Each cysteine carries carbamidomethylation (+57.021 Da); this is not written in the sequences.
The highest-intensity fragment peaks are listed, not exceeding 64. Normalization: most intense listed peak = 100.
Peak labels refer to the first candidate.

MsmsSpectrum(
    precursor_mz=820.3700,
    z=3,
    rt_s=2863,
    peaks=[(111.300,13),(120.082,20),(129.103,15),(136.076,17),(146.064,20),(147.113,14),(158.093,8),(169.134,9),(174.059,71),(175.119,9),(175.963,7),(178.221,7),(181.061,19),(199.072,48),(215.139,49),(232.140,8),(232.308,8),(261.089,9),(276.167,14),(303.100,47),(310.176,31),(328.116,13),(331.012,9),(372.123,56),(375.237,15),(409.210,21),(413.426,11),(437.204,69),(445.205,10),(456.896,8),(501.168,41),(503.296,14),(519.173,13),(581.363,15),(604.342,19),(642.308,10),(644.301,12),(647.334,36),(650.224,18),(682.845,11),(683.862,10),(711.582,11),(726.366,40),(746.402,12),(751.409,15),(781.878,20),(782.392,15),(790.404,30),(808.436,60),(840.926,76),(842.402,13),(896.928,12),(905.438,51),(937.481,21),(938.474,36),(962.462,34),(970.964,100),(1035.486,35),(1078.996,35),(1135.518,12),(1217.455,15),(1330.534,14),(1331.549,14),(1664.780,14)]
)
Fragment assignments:
ion	m/z
imm F	120.082
a1+	146.064
y1-NH3+	158.093
b1+	174.059
y1+	175.119
internal EM	261.089
y2+	276.167
b2+	303.100
b3-H2O+	372.123
y3+	375.237
b4-H2O+	501.168
y4+	503.296
b4+	519.173
y5+	604.342
y11++	647.334
b5+	650.224
y12++	682.845
y13++	726.366
y6+	751.409
y14-NH3++	781.878
y14++	790.404
y7+	808.436
y15++	840.926
y16-NH3++	896.928
y16++	905.438
y8+	937.481
y17-NH3++	962.462
y17++	970.964
y18++	1035.486
y19++	1078.996
Best candidate: (ac)-MESEMETQSARAEEGFTQVTR [99%]
PTMs: acetylation on the N-terminus; Elemental formula: C99H159N29O40S2; Mass error: +5.7 ppm; Protein: RNA-binding protein PNO1 (PNO1, Q9NRX1); Observed mass: 2458.088 Da; Residues the ladder does not order: R11-E13

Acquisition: Derived from Homo sapiens. The digesting enzyme was trypsin. Precursor fragmentation: HCD.